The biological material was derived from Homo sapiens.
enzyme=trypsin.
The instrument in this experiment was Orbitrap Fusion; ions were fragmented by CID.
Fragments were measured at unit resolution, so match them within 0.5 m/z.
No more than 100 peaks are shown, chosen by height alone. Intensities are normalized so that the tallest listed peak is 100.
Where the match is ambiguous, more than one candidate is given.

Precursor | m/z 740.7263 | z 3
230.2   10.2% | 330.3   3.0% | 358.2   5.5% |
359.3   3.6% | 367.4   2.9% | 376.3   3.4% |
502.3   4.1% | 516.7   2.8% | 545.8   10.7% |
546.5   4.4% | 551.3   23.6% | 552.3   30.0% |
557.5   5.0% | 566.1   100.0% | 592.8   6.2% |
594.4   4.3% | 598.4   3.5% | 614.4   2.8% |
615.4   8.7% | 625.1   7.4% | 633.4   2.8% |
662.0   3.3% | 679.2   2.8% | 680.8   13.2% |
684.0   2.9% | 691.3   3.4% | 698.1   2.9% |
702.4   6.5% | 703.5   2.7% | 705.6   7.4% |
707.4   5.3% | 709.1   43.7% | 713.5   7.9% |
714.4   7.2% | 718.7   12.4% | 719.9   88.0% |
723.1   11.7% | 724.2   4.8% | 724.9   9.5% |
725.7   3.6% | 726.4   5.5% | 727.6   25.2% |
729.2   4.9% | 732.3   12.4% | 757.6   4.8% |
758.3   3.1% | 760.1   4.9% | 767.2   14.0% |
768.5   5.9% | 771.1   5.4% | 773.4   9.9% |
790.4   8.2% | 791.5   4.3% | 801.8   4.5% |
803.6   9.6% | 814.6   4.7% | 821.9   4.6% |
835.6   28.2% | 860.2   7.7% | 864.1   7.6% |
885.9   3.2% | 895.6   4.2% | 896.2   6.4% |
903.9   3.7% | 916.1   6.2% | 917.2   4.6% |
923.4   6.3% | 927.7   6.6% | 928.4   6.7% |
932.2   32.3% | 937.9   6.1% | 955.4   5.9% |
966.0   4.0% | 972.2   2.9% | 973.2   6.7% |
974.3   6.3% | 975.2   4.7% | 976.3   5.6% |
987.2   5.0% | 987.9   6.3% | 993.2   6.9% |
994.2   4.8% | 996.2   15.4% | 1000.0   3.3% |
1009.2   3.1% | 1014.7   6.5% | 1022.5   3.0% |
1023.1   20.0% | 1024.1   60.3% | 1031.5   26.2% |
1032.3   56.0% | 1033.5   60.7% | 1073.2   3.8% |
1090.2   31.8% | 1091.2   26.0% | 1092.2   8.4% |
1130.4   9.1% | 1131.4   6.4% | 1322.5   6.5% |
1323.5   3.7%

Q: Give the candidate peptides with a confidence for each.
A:
  (tmt)-QGSLSAK(tmt)PPESEGFGDR - 99%

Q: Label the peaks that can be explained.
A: 566.1 -> b7++; 932.2 -> y16++; 1090.2 -> y10; 835.6 -> b12++; 1091.2 -> y10 isotope; 727.6 -> b10++; 551.3 -> y5; 767.2 -> y7; 545.8 -> y10++; 773.4 -> b6; 803.6 -> y13++; 615.4 -> b4; 702.4 -> b5; 896.2 -> y8; 358.2 -> b1; 771.1 -> b11++; 502.3 -> b3; 966.0 -> b15++; 614.4 -> b8++; 703.5 -> b5 isotope

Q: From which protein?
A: Ankyrin repeat domain-containing protein 27 (ANKRD27, Q96NW4), residues 364 to 380.

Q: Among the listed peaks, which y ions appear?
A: y5, y7, y8, y10, y13 and y16.